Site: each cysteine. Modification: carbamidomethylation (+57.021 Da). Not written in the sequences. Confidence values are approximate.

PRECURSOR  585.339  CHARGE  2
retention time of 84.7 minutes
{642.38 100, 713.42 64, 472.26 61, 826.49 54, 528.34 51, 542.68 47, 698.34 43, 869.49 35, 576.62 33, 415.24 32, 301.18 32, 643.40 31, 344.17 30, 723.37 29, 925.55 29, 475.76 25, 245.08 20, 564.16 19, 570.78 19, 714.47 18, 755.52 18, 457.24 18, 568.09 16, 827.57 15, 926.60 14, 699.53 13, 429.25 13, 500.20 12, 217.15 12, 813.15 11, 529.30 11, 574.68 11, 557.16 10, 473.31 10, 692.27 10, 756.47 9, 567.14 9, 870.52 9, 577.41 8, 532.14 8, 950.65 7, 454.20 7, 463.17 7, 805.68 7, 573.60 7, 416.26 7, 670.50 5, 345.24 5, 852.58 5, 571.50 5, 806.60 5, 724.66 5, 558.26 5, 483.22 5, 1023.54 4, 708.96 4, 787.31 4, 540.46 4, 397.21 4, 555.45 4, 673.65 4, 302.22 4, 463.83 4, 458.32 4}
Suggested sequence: MLVIAGLGNPGK (0.99)
Modified residues: none; Intensity explained: 72%; Backbone bonds with an ion: 8 of 11; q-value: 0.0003; Organism: Bacillus subtilis; Residues whose order the peaks leave open: M1-L2, G6-L7, P10-G11
Peak identities:
642.38 → y7
713.42 → y8
472.26 → y5
826.49 → y9
528.34 → b5
698.34 → b7
869.49 → b9
576.62 → precursor-18^2+
415.24 → y4
301.18 → y3
643.40 → y7 iso1
344.17 → b3
925.55 → y10
245.08 → b2
714.47 → y8 iso1
755.52 → b8
457.24 → b4
827.57 → y9 iso1
926.60 → y10 iso1
699.53 → b7 iso1
429.25 → a4
217.15 → a2
529.30 → b5 iso1
473.31 → y5 iso1
756.47 → b8 iso1
870.52 → b9 iso1
454.20 → y5-18
416.26 → y4 iso1
670.50 → a7
852.58 → b9-17
1023.54 → b11
397.21 → y4-18
458.32 → b4 iso1

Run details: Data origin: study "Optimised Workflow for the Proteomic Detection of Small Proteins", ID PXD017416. Taxonomy: Bacillus subtilis subsp. subtilis str. 168. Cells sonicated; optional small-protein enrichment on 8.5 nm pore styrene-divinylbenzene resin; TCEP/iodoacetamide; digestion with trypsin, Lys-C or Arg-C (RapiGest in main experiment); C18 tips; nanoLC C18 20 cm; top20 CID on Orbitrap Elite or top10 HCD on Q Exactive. Sample conditions: strain: 168 trp+; material: cells; extract: Lys-C digest; method: LTQ Orbitrap Elite, CID. The digestion used trypsin. Precursors were fragmented using CID. Low-resolution MS/MS; allow 0.5 m/z on fragment masses.